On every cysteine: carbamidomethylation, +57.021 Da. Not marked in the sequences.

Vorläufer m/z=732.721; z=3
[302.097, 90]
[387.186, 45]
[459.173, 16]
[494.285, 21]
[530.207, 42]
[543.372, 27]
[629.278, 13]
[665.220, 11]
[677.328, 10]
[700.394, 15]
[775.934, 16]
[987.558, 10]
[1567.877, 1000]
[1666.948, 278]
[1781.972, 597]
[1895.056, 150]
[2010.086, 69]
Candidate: AN(deam)DIDVPAALIDSEIDVLRR (highly likely)
PTMs: deamidation on N2; Formula: C94H158N26O34; Explained intensity: 97%; Neutral mass: 2195.141 Da
Ions assigned: 302.097 -> b3 | 459.173 -> int. N(deam)DID | 494.285 -> y8(2+) | 530.207 -> b5 | 543.372 -> y4 | 629.278 -> b6 | 700.394 -> y12(2+) | 775.934 -> y14-NH3(2+) | 987.558 -> y8 | 1567.877 -> y14 | 1666.948 -> y15 | 1781.972 -> y16 | 1895.056 -> y17 | 2010.086 -> y18

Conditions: Proteolysis: trypsin. The instrument in this experiment was Orbitrap Fusion Lumos. These are deconvoluted peaks, so an ion of higher charge, the precursor included, can appear at its 1+ m/z.